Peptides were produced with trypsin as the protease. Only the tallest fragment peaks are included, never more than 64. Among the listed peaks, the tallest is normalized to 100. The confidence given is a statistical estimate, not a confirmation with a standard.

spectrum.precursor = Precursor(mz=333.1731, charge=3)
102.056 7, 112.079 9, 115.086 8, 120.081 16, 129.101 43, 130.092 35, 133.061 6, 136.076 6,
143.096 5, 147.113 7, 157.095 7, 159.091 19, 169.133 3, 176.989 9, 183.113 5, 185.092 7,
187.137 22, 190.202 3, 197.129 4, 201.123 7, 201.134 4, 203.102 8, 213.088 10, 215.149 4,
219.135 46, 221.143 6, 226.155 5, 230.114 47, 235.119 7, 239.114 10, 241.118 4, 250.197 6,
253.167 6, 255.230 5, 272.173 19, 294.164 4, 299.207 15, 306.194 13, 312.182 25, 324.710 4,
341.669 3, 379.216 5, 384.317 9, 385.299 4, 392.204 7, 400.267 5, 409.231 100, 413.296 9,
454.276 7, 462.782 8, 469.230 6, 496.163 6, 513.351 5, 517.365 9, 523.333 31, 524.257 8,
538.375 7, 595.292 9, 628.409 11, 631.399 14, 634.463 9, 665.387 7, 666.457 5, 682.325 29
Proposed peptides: {"TTLSADPHR": "almost certain, 99%"}
Elemental formula: C41H68N14O15
Calculated monoisotopic mass: 996.4989 Da
Intensity explained: 25%
Cleavages seen: 6 of 8
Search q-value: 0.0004
Observed mass: 996.497 Da
Stretches of unproven order: H8-R9
Fragment matches:
102.056 7 n/a, 112.079 9 n/a, 115.086 8 n/a, 120.081 16 n/a, 129.101 43 n/a, 130.092 35 n/a, 133.061 6 n/a, 136.076 6 n/a,
143.096 5 n/a, 147.113 7 n/a, 157.095 7 n/a, 159.091 19 n/a, 169.133 3 n/a, 176.989 9 n/a, 183.113 5 n/a, 185.092 7 b2-18,
187.137 22 n/a, 190.202 3 n/a, 197.129 4 n/a, 201.123 7 n/a, 201.134 4 n/a, 203.102 8 b2, 213.088 10 n/a, 215.149 4 n/a,
219.135 46 n/a, 221.143 6 n/a, 226.155 5 n/a, 230.114 47 n/a, 235.119 7 n/a, 239.114 10 n/a, 241.118 4 n/a, 250.197 6 n/a,
253.167 6 n/a, 255.230 5 n/a, 272.173 19 n/a, 294.164 4 n/a, 299.207 15 n/a, 306.194 13 n/a, 312.182 25 y2, 324.710 4 n/a,
341.669 3 y6(2+), 379.216 5 n/a, 384.317 9 n/a, 385.299 4 n/a, 392.204 7 y3-17, 400.267 5 n/a, 409.231 100 y3, 413.296 9 n/a,
454.276 7 n/a, 462.782 8 n/a, 469.230 6 n/a, 496.163 6 n/a, 513.351 5 n/a, 517.365 9 n/a, 523.333 31 n/a, 524.257 8 y4,
538.375 7 n/a, 595.292 9 y5, 628.409 11 n/a, 631.399 14 n/a, 634.463 9 n/a, 665.387 7 n/a, 666.457 5 n/a, 682.325 29 y6